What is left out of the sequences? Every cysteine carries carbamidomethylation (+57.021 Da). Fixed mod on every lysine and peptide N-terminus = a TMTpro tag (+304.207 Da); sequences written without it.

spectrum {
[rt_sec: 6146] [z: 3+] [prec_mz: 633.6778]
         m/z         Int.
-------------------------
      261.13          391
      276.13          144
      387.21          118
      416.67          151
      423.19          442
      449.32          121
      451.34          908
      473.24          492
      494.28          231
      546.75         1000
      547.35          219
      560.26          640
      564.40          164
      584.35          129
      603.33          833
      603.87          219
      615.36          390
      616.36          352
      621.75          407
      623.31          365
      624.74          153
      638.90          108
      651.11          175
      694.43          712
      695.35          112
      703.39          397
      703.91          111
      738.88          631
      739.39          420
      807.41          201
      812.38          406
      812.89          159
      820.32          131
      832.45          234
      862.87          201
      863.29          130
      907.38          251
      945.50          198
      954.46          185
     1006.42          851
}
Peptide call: TDPDVIFLAEAFTR [99%]
Modified residues: only the fixed ones
Chemical formula: C81[13C]7H136N18[15N]2O26
Monoisotopic mass: 1898.0110 Da
Precursor mass error: +0.3 ppm
Intensity explained: 49%
Cleavages seen: 9 of 13
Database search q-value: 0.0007
Species: Streptomyces formicae
Measured neutral mass: 1898.012 Da
Peak identities: {"276.13": "y2", "423.19": "y3", "494.28": "y4", "623.31": "y5", "694.43": "y6", "807.41": "y7", "954.46": "y8", "832.45": "b5", "416.67": "b5^2", "945.50": "b6", "546.75": "b7^2", "603.33": "b8^2", "638.90": "b9^2", "703.39": "b10^2", "738.88": "b11^2", "812.38": "b12^2", "862.87": "b13^2", "695.35": "y6 M+1"}

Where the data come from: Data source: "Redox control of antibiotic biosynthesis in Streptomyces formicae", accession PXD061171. The sample was sourced from Streptomyces formicae. Recorded for this sample: material: whole-cell biomass; medium: SFM agar; time: 5 days growth. Cleaved with trypsin. Spectra from Orbitrap Eclipse, fragmentation method CID. MS2 resolution: low (0.5 m/z tolerance).